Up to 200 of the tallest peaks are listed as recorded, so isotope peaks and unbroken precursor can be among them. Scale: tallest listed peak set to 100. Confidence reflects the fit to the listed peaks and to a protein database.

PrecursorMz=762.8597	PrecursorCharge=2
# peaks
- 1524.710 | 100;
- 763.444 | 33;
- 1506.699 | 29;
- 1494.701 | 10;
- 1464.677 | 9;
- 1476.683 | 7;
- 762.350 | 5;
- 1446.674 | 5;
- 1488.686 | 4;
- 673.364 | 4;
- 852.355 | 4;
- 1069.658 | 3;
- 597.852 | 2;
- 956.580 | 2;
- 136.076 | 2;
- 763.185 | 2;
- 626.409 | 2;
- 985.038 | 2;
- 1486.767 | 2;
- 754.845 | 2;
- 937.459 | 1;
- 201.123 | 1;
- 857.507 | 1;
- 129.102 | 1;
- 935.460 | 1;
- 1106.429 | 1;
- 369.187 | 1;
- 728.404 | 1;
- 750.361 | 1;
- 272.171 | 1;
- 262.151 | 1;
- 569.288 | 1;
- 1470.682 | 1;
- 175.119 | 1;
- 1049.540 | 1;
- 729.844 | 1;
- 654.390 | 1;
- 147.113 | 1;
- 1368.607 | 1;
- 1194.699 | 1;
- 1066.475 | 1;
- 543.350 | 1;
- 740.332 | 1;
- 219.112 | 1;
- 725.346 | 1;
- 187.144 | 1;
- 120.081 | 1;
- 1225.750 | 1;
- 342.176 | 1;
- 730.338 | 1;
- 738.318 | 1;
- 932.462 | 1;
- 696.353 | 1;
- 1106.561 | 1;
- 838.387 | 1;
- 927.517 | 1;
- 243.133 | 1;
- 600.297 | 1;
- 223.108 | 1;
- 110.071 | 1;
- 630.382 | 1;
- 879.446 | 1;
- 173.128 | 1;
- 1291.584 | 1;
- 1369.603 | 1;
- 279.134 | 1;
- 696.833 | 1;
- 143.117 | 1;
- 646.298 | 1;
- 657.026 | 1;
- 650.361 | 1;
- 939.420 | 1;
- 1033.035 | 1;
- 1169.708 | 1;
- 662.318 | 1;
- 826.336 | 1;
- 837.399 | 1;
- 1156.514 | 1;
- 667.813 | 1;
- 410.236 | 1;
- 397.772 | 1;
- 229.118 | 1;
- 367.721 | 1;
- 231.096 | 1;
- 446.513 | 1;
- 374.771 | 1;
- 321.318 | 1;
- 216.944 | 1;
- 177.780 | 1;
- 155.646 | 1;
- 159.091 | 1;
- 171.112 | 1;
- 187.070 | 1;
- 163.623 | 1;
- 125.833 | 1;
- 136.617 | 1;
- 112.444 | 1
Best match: GGSWVVIDSSINPR with a calcium ion in place of two protons (+37.947 Da) (unlocalised), probability 25%
Peak annotations: 159.091 [W immonium] | 175.119 [y1] | 272.171 [y2] | 369.187 [y3-NH3] | 569.288 [y10++] | 662.318 [y11++] | 673.364 [y6] | 696.833 [y12-H2O++] | 725.346 [y13-H2O++] | 826.336 [y7] | 852.355 [b8] | 939.420 [y8] | 1524.710 [prec]

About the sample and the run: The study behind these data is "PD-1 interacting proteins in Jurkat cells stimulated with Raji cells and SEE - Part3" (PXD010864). The specimen is from Homo sapiens. Sample conditions: strain: Jurkat T cells with Raji B cells; material: cell lysate; extract: Strep-Tactin affinity purification of PD-1 complexes. Digest: trypsin. The instrument used was Orbitrap Fusion Lumos. These are deconvoluted peaks, so an ion of higher charge, the precursor included, can appear at its 1+ m/z.